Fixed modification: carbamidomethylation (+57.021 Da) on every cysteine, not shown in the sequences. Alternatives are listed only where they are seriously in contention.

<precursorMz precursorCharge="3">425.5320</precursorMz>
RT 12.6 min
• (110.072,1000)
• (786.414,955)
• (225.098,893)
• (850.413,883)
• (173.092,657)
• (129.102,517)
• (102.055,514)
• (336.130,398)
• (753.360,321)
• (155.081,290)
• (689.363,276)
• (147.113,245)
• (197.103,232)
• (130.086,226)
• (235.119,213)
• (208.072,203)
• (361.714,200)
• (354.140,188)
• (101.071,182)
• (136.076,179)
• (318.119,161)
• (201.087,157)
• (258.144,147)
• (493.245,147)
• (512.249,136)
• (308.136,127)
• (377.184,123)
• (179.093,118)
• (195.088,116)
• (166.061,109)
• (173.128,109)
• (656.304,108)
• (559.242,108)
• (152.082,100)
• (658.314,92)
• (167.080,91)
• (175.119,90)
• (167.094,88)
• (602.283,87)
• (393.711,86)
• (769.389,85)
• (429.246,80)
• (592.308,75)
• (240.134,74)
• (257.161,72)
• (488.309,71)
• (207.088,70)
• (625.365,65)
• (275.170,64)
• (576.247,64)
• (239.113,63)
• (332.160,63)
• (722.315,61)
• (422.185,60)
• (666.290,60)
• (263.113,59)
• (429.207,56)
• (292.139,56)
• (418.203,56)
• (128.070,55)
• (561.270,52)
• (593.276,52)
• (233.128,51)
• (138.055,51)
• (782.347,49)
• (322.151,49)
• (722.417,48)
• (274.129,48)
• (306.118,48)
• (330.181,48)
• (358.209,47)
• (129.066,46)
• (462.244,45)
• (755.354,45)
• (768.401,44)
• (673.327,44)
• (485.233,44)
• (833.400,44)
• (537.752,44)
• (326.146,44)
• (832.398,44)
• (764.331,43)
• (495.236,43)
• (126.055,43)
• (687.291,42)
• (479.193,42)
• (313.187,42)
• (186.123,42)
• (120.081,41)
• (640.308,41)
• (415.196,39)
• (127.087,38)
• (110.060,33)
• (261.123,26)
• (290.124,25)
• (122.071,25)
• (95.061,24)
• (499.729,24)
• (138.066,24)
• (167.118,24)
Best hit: AESHPPYAM(ox)QK
Estimated confidence: 0.99
Other contenders: none found
Modifications: oxidation on M9 | Calculated monoisotopic mass: 1273.5761 Da | Error: -1.5 ppm | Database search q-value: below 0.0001 | Source protein: GHITM (MEDL_16602, A0A8S3R597) | Protein positions: 261-271 | Precursor neutral mass: 1273.574 Da
Annotated peaks:
101.071	imm. Q
102.055	imm. E
110.072	imm. H
129.102	y(1)-H2O
130.086	y(1)-NH3
136.076	imm. Y
147.113	y(1)
173.092	a(2)
201.087	b(2)
257.161	y(2)-H2O
258.144	y(2)-NH3
275.170	y(2)
322.151	internal SHP
332.160	internal PYA
336.130	internal ESH-H2O
354.140	internal ESH
358.209	y(3)-CH4SO
377.184	y(6)^2
429.246	y(4)-CH4SO
479.193	internal PYAM(ox)
493.245	y(4)
495.236	internal HPPY
537.752	y(9)^2
576.247	internal PPYAM(ox)
592.308	y(5)-CH4SO
593.276	y(10)-H2O^2
602.283	y(10)^2
656.304	y(5)
689.363	y(6)-CH4SO
753.360	y(6)
764.331	b(7)-H2O
782.347	b(7)
786.414	y(7)-CH4SO
850.413	y(7)

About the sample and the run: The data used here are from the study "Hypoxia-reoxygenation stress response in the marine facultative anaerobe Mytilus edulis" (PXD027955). Derived from Mytilus edulis. The sample: material: digestive gland mitochondria; extract: phosphoprotein enrichment; treatment: normoxic control. Proteins were subjected to digestion with trypsin. Spectra were acquired on Q Exactive.